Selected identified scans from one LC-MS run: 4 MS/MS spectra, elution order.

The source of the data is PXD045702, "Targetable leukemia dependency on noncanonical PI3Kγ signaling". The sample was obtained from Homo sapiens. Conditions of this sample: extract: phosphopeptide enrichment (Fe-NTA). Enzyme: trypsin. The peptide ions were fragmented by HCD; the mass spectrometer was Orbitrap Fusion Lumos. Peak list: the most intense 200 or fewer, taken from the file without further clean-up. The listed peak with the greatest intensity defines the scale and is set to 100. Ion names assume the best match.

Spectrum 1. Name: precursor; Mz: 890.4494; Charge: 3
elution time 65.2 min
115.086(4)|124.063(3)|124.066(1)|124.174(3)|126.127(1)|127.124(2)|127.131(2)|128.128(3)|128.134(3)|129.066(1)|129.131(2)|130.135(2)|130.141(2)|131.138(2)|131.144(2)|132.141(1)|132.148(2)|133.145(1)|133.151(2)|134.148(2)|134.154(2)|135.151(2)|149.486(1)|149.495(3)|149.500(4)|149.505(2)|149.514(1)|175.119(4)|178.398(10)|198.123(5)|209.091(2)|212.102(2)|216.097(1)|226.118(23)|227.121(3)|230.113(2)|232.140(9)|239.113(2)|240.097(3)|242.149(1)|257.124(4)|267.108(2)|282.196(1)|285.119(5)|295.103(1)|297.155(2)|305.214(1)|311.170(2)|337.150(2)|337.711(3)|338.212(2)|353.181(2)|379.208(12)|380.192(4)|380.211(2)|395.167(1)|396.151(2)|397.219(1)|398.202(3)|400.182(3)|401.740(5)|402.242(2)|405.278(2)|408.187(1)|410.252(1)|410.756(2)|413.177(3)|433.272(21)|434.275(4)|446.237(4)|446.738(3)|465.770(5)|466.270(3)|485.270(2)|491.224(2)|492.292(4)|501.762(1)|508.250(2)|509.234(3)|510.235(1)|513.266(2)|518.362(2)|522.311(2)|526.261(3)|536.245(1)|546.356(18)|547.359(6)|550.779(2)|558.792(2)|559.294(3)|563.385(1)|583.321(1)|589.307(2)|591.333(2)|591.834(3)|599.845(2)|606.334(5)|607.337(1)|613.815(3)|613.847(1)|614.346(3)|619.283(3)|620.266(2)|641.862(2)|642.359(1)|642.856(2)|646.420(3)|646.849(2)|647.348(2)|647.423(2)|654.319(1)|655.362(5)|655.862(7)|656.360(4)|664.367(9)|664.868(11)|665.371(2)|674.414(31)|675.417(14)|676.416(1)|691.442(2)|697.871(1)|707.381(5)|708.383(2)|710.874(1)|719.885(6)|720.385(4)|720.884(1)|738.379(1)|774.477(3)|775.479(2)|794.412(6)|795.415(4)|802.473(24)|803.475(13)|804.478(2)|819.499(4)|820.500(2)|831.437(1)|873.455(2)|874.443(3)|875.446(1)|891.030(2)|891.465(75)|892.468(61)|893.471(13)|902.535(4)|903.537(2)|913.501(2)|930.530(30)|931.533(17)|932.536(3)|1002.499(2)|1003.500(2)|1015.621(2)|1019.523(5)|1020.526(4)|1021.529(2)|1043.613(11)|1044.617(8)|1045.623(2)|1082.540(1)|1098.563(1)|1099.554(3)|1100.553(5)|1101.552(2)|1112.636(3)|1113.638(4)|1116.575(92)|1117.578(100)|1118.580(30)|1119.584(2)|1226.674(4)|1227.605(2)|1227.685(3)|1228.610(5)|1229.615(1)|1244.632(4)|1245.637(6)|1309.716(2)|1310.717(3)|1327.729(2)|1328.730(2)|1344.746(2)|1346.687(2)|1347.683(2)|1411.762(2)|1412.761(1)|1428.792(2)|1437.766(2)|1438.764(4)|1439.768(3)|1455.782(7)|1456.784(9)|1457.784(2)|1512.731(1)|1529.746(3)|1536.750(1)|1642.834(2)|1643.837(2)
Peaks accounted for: 175.12 -> y1, 232.14 -> y2, 379.21 -> y3, 492.29 -> y4, 606.33 -> y5, 707.38 -> y6, 794.41 -> y7, 446.24 -> y8 2+, 1019.52 -> y9, 1116.58 -> y10, 558.79 -> y10 2+, 1244.63 -> y11, 433.27 -> b1, 546.36 -> b2, 674.41 -> b3, 802.47 -> b4, 930.53 -> b5, 1043.61 -> b6, 589.31 -> y5-NH3, 873.46 -> y8-H2O, 874.44 -> y8-NH3, 1002.50 -> y9-NH3, 1098.56 -> y10-H2O, 1099.55 -> y10-NH3, 1227.61 -> y11-NH3, 613.82 -> y11-H2O 2+, 913.50 -> b5-NH3, 1112.64 -> b7-H3PO4, 1226.67 -> b8-H3PO4, 1327.73 -> b9-H3PO4, 1455.78 -> b10-H3PO4, 405.28 -> a1, 518.36 -> a2, 646.42 -> a3, 774.48 -> a4, 902.54 -> a5, 1015.62 -> a6, 198.12 -> int. QP-CO, 212.10 -> int. TQ-H2O, 216.10 -> int. NT, 226.12 -> int. QP, 230.11 -> int. TQ, 242.15 -> int. LQ, 257.12 -> int. QQ, 400.18 -> int. PSTN, 513.27 -> int. PSTNI, 305.21 -> whole tag, 126.13 -> tag reporter, 127.12 -> tag reporter, 127.13 -> tag reporter, 128.13 -> tag reporter, 128.13 -> tag reporter, 129.13 -> tag reporter, 130.14 -> tag reporter, 130.14 -> tag reporter, 131.14 -> tag reporter, 131.14 -> tag reporter, 132.14 -> tag reporter, 132.15 -> tag reporter, 133.15 -> tag reporter, 133.15 -> tag reporter, 134.15 -> tag reporter, 134.15 -> tag reporter, 135.15 -> tag reporter, 227.12 -> int. QP isotope, 380.21 -> y3 isotope, 434.28 -> b1 isotope, 446.74 -> y8 2+ isotope, 547.36 -> b2 isotope, 559.29 -> y10 2+ isotope, 607.34 -> y5 isotope, 647.42 -> a3 isotope, 675.42 -> b3 isotope, 676.42 -> b3 2nd isotope, 708.38 -> y6 isotope, 775.48 -> a4 isotope, 795.42 -> y7 isotope, 803.48 -> b4 isotope, 804.48 -> b4 2nd isotope, 875.45 -> y8-NH3 isotope, 903.54 -> a5 isotope, 931.53 -> b5 isotope, 932.54 -> b5 2nd isotope, 1003.50 -> y9-NH3 isotope, 1020.53 -> y9 isotope, 1021.53 -> y9 2nd isotope, 1044.62 -> b6 isotope, 1045.62 -> b6 2nd isotope, 1117.58 -> y10 isotope, 1118.58 -> y10 2nd isotope, 1119.58 -> y10 3rd isotope, 1227.69 -> b8-H3PO4 isotope, 1245.64 -> y11 isotope, 1328.73 -> b9-H3PO4 isotope, 1456.78 -> b10-H3PO4 isotope, 1457.78 -> b10-H3PO4 2nd isotope
Peptide: (tmtpro)-QLQQQLS(ph)NTQPQPSTNIFGR (0.90) or (tmtpro)-QLQQQLSNT(ph)QPQPSTNIFGR (0.10)
Mods: a TMTpro tag on the N-terminus and phosphorylation on S7
Formula: C105[13C]7H183N32[15N]2O39P
Monoisotopic mass: 2668.3295 Da
Observed mass: 2668.326 Da

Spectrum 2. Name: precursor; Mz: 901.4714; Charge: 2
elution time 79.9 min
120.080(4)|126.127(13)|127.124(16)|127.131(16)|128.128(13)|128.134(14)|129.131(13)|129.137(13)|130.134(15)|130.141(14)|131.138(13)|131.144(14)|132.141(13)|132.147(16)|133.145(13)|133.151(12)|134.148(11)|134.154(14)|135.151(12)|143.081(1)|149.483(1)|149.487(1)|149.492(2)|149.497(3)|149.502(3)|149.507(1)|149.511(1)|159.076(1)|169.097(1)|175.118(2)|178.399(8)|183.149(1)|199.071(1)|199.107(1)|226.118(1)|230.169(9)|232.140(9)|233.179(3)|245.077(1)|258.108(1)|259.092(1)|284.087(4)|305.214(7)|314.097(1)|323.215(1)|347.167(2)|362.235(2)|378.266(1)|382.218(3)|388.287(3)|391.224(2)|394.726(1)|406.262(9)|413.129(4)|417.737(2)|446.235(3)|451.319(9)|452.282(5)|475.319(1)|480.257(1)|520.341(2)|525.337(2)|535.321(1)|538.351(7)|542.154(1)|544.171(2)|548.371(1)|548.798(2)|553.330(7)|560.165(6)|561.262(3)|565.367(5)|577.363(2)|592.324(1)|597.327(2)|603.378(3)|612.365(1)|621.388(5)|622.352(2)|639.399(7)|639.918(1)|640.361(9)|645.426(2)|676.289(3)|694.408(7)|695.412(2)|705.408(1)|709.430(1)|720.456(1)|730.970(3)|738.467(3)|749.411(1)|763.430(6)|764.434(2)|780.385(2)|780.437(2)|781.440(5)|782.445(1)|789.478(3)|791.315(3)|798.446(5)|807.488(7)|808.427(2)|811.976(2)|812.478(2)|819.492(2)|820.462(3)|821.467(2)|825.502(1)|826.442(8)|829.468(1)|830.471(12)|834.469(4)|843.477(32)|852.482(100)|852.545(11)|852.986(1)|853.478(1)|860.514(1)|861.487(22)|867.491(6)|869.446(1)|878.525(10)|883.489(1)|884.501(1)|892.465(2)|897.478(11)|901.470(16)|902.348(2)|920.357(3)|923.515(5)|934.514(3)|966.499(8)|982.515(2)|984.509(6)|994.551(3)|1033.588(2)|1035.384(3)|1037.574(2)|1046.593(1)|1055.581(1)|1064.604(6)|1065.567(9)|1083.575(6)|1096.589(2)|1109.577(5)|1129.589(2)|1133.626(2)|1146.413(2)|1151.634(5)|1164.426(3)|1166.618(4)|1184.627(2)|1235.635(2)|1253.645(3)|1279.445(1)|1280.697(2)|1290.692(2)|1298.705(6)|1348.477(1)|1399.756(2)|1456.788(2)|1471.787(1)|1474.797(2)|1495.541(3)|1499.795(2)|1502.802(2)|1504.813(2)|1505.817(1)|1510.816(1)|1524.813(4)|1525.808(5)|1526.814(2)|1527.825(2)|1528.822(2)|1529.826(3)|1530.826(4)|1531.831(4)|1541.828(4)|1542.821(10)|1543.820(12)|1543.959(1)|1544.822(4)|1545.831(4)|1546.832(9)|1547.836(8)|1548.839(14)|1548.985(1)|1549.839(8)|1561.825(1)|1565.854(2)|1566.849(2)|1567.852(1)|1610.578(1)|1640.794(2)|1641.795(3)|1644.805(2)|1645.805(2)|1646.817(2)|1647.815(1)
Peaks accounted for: 451.32 -> y1, 538.35 -> y2, 639.40 -> y3, 738.47 -> y4, 406.26 -> b1, 553.33 -> b2, 640.36 -> b3, 826.44 -> b4, 897.48 -> b5, 520.34 -> y2-H2O, 621.39 -> y3-H2O, 720.46 -> y4-H2O, 807.49 -> y5-H3PO4, 878.53 -> y6-H3PO4, 1064.60 -> y7-H3PO4, 1151.63 -> y8-H3PO4, 1298.71 -> y9-H3PO4, 535.32 -> b2-H2O, 622.35 -> b3-H2O, 808.43 -> b4-H2O, 966.50 -> b6-H3PO4, 1065.57 -> b7-H3PO4, 1166.62 -> b8-H3PO4, 1253.65 -> b9-H3PO4, 378.27 -> a1, 525.34 -> a2, 612.37 -> a3, 798.45 -> a4, 852.48 -> prec-H3PO4 2+, 892.47 -> prec-H2O 2+, 901.47 -> prec 2+, 120.08 -> Imm-F, 305.21 -> whole tag, 126.13 -> tag reporter, 127.12 -> tag reporter, 127.13 -> tag reporter, 128.13 -> tag reporter, 128.13 -> tag reporter, 129.13 -> tag reporter, 129.14 -> tag reporter, 130.13 -> tag reporter, 130.14 -> tag reporter, 131.14 -> tag reporter, 131.14 -> tag reporter, 132.14 -> tag reporter, 132.15 -> tag reporter, 133.15 -> tag reporter, 133.15 -> tag reporter, 134.15 -> tag reporter, 134.15 -> tag reporter, 135.15 -> tag reporter, 852.99 -> prec-H3PO4 2+ isotope
Peptide: (tmtpro)-TFSWAS(ph)VTSK(tmtpro) (0.90) or (tmtpro)-TFSWASVT(ph)SK(tmtpro) (0.10)
Mods: a TMTpro tag on the N-terminus, phosphorylation on S6 and a TMTpro tag on K10
Formula: C67[13C]14H127N14[15N]4O25P
Monoisotopic mass: 1800.9308 Da
Observed mass: 1800.928 Da

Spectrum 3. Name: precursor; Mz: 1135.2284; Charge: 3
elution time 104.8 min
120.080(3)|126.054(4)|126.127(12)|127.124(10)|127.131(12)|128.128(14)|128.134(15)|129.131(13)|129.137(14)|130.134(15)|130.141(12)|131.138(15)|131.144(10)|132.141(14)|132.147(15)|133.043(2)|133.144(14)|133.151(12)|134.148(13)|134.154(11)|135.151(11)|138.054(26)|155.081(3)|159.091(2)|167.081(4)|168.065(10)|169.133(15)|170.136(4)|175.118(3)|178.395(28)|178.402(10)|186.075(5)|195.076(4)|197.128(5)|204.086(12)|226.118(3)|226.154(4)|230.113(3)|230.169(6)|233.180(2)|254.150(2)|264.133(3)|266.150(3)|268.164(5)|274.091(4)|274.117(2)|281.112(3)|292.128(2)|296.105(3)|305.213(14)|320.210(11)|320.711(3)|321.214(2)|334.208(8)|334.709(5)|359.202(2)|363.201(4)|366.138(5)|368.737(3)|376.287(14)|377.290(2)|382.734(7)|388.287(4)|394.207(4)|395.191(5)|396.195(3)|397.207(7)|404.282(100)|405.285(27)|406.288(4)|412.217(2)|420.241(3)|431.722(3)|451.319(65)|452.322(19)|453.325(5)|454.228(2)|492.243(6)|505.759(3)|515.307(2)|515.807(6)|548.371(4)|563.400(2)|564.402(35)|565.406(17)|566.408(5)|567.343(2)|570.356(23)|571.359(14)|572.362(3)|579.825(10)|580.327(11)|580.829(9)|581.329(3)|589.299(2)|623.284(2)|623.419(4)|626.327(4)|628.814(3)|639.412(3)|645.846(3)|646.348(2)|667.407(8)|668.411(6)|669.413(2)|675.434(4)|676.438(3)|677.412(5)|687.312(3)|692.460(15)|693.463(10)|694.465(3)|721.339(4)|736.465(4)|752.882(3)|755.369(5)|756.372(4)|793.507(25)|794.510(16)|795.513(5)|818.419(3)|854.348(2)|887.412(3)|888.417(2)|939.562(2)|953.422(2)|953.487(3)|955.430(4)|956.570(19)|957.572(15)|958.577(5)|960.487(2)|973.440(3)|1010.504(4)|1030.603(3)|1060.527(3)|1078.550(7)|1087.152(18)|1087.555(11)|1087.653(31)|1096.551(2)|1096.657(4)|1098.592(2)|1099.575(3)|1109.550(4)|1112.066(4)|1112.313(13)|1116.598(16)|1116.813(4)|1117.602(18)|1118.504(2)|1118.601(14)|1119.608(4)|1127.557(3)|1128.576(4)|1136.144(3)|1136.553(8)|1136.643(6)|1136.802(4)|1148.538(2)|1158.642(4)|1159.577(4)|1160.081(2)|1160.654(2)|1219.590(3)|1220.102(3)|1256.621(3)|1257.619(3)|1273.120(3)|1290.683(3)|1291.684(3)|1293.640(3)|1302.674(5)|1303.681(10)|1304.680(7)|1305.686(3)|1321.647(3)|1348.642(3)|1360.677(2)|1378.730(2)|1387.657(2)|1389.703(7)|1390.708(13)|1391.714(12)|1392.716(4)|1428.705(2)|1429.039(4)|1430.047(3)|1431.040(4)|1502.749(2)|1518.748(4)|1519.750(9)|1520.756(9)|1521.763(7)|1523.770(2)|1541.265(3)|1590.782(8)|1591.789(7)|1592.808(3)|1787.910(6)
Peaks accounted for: 451.32 -> y1, 564.40 -> y2, 692.46 -> y3, 793.51 -> y4, 956.57 -> y5, 1116.60 -> y6, 1302.67 -> y7, 1389.70 -> y8, 1518.75 -> y9, 404.28 -> b1, 1256.62 -> b9, 1387.66 -> b10, 675.43 -> y3-NH3, 1098.59 -> y6-H2O, 1099.58 -> y6-NH3, 570.36 -> b3-H3PO4, 667.41 -> b4-H3PO4, 1158.64 -> b9-H3PO4, 1520.76 -> b13-H3PO4, 1787.91 -> b16-H3PO4, 376.29 -> a1, 155.08 -> int. GP, 169.13 -> int. PV-CO, 197.13 -> int. PV, 230.11 -> int. TQ, 254.15 -> int. GPV, 266.15 -> int. PPA, 268.16 -> int. PVA, 274.12 -> int. SW, 363.20 -> int. PPPA, 395.19 -> int. PPAE, 397.21 -> int. PVAE, 492.24 -> int. PPPAE, 589.30 -> int. PPPPAE, 623.28 -> int. PPPAEM, 133.04 -> Imm-C(cam), 159.09 -> Imm-W, 305.21 -> whole tag, 126.13 -> tag reporter, 127.12 -> tag reporter, 127.13 -> tag reporter, 128.13 -> tag reporter, 128.13 -> tag reporter, 129.13 -> tag reporter, 129.14 -> tag reporter, 130.13 -> tag reporter, 130.14 -> tag reporter, 131.14 -> tag reporter, 131.14 -> tag reporter, 132.14 -> tag reporter, 132.15 -> tag reporter, 133.14 -> tag reporter, 133.15 -> tag reporter, 134.15 -> tag reporter, 134.15 -> tag reporter, 135.15 -> tag reporter, 170.14 -> int. PV-CO isotope, 377.29 -> a1 isotope, 396.20 -> int. PPAE isotope, 405.29 -> b1 isotope, 406.29 -> b1 2nd isotope, 452.32 -> y1 isotope, 453.33 -> y1 2nd isotope, 565.41 -> y2 isotope, 566.41 -> y2 2nd isotope, 571.36 -> b3-H3PO4 isotope, 572.36 -> b3-H3PO4 2nd isotope, 668.41 -> b4-H3PO4 isotope, 669.41 -> b4-H3PO4 2nd isotope, 676.44 -> y3-NH3 isotope, 693.46 -> y3 isotope, 694.47 -> y3 2nd isotope, 794.51 -> y4 isotope, 795.51 -> y4 2nd isotope, 957.57 -> y5 isotope, 958.58 -> y5 2nd isotope, 1117.60 -> y6 isotope, 1118.60 -> y6 2nd isotope, 1119.61 -> y6 3rd isotope, 1257.62 -> b9 isotope, 1521.76 -> b13-H3PO4 isotope
Peptide: (tmtpro)-VPS(ph)PPPPAEMSSGPVAESWC(cam)YTQIK(tmtpro) (0.99)
Mods: a TMTpro tag on the N-terminus, phosphorylation on S3, carbamidomethylation on C20 and a TMTpro tag on K25
Formula: C137[13C]14H234N31[15N]4O47PS2
Monoisotopic mass: 3402.6526 Da
Observed mass: 3402.663 Da

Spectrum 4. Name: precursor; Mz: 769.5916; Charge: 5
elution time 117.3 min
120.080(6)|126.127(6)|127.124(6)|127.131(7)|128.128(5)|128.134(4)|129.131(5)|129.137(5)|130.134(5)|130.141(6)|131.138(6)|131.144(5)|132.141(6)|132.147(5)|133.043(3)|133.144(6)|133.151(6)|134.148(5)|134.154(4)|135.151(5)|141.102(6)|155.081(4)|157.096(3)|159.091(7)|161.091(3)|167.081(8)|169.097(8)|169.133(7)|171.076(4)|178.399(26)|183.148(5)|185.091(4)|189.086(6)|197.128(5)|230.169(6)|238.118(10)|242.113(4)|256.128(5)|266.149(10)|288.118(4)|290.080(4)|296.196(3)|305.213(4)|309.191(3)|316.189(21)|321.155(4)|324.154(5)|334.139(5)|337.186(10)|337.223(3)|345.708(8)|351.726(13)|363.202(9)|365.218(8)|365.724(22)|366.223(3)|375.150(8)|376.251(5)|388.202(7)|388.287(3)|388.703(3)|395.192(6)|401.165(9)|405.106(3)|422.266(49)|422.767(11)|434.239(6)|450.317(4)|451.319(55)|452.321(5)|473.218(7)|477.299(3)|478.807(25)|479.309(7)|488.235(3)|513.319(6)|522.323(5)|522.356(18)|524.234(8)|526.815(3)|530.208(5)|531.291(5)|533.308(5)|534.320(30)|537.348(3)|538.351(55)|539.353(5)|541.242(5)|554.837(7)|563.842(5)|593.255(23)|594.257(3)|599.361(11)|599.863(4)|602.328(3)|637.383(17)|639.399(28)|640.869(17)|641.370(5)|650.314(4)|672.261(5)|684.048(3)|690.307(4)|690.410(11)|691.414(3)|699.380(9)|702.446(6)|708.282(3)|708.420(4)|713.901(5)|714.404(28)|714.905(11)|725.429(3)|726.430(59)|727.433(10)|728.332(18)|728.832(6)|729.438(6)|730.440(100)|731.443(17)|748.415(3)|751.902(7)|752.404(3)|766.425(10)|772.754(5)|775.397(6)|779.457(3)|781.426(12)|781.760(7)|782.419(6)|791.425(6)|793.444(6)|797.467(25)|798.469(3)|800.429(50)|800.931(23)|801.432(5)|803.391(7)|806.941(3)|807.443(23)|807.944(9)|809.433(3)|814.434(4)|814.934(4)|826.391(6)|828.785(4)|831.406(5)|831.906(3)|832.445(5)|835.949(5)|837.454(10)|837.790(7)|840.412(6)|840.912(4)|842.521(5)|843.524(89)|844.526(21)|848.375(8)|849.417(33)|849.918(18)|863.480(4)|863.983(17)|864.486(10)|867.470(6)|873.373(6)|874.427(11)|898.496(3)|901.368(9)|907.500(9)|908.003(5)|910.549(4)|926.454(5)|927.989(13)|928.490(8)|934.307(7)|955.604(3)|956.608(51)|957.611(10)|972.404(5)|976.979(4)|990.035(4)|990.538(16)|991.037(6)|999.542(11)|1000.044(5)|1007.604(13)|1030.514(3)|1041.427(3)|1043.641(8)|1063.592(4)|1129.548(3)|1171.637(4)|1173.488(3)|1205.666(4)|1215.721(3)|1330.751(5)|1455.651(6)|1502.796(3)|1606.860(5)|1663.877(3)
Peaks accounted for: 451.32 -> y1, 538.35 -> y2, 639.40 -> y3, 726.43 -> y4, 797.47 -> y5, 910.55 -> y6, 1007.60 -> y7, 849.42 -> y13 2+, 976.98 -> y16 2+, 376.25 -> b1, 477.30 -> b2, 534.32 -> b3, 730.44 -> b5, 843.52 -> b6, 956.61 -> b7, 1043.64 -> b8, 1215.72 -> b10, 1330.75 -> b11, 1606.86 -> b13, 1663.88 -> b14, 708.42 -> y4-H2O, 779.46 -> y5-H2O, 1205.67 -> y9-H3PO4, 1502.80 -> y12-H3PO4, 751.90 -> y12-H3PO4 2+, 800.43 -> y13-H3PO4 2+, 840.41 -> y13-H2O 2+, 835.95 -> y14-H3PO4 2+, 927.99 -> y16-H3PO4 2+, 702.45 -> a5, 141.10 -> int. AP-CO, 155.08 -> int. GP, 157.10 -> int. PS-CO, 161.09 -> int. ST-CO, 167.08 -> int. PS-H2O, 169.10 -> int. AP, 169.13 -> int. PV-CO, 171.08 -> int. ST-H2O, 185.09 -> int. PS, 189.09 -> int. ST, 197.13 -> int. PV, 238.12 -> int. TGP-H2O, 256.13 -> int. TGP, 266.15 -> int. APP, 288.12 -> int. TAD, 324.15 -> int. PPE, 334.14 -> int. ADF, 375.15 -> int. STAD, 395.19 -> int. APPE, 524.23 -> int. PPEAE, 120.08 -> Imm-F, 305.21 -> whole tag, 126.13 -> tag reporter, 127.12 -> tag reporter, 127.13 -> tag reporter, 128.13 -> tag reporter, 128.13 -> tag reporter, 129.13 -> tag reporter, 129.14 -> tag reporter, 130.13 -> tag reporter, 130.14 -> tag reporter, 131.14 -> tag reporter, 131.14 -> tag reporter, 132.14 -> tag reporter, 132.15 -> tag reporter, 133.14 -> tag reporter, 133.15 -> tag reporter, 134.15 -> tag reporter, 134.15 -> tag reporter, 135.15 -> tag reporter, 452.32 -> y1 isotope, 539.35 -> y2 isotope, 727.43 -> y4 isotope, 731.44 -> b5 isotope, 752.40 -> y12-H3PO4 2+ isotope, 798.47 -> y5 isotope, 800.93 -> y13-H3PO4 2+ isotope, 801.43 -> y13-H3PO4 2+ 2nd isotope, 840.91 -> y13-H2O 2+ isotope, 844.53 -> b6 isotope, 849.92 -> y13 2+ isotope, 928.49 -> y16-H3PO4 2+ isotope, 957.61 -> b7 isotope
Peptide: (tmtpro)-ATGPVLISTADFEGPMPSAPPEAES(ph)PLASTSK(tmtpro) (0.99)
Mods: a TMTpro tag on the N-terminus, phosphorylation on S25 and a TMTpro tag on K32
Formula: C154[13C]14H270N35[15N]4O58PS
Monoisotopic mass: 3842.9186 Da
Observed mass: 3842.922 Da